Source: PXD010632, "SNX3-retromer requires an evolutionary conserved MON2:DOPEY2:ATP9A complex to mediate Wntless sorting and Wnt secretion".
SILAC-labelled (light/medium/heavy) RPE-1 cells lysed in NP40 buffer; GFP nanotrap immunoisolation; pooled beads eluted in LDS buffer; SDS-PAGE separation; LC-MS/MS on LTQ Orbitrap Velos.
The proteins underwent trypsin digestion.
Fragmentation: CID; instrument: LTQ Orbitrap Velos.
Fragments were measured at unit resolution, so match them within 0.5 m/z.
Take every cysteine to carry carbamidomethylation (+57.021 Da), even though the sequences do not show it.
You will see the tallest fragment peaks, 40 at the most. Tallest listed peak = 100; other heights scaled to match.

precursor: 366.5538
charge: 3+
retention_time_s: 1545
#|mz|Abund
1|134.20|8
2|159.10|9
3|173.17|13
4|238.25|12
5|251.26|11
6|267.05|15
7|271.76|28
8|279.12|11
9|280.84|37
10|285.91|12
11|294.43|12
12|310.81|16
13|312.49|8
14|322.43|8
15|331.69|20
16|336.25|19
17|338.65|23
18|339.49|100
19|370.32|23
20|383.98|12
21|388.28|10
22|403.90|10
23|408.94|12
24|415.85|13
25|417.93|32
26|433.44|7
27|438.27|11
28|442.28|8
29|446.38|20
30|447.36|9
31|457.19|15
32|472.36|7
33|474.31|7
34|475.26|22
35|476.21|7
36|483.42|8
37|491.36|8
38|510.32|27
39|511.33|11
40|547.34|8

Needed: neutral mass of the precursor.
That works out to 1096.640 Da: (m/z − 1.00728) × 3.

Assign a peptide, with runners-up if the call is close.
HLHSIM[+15.9949]VLK[+4.0251] (confidence 99%)

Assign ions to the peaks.
510.32 is y4; 312.49 is y5++ +I; 251.26 is b2 +HL; 388.28 is b3 +H; 475.26 is b4 +S; 238.25 is b4++; 417.93 is b7++ +IM[+15.9949]V; 474.31 is b8++ +L; 370.32 is b3-H2O; 476.21 is b4 M+1; 511.33 is y4 M+1

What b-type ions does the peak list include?
b2, b3, b4, b7 and b8.